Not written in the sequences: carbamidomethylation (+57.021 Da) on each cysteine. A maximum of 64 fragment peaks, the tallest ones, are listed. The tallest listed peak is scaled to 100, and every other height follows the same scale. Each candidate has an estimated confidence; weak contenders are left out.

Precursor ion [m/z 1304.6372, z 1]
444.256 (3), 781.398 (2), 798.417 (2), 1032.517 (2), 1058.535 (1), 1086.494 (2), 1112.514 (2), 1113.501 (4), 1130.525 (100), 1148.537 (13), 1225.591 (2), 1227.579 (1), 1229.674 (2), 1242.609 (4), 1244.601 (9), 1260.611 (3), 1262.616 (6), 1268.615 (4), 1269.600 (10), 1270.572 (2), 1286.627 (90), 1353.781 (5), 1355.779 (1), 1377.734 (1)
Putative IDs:
- RYTVFNSFDR [probable]
Mods: none
Formula: C59H85N17O17
Bonds covered: 3 of 9
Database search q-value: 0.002
Neutral mass: 1303.630 Da
Order taken from the database: Y2-N6, S7-D9
Annotation:
1148.537 y9
781.398 b6
1130.525 b9
1112.514 b9-H2O
1113.501 b9-NH3
1286.627 p-H2O

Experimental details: The sample comes from Nematostella vectensis. Proteins were proteolysed with trypsin. Instrument used: Q Exactive. Charge deconvolution was applied to those fragments whose charge was readable.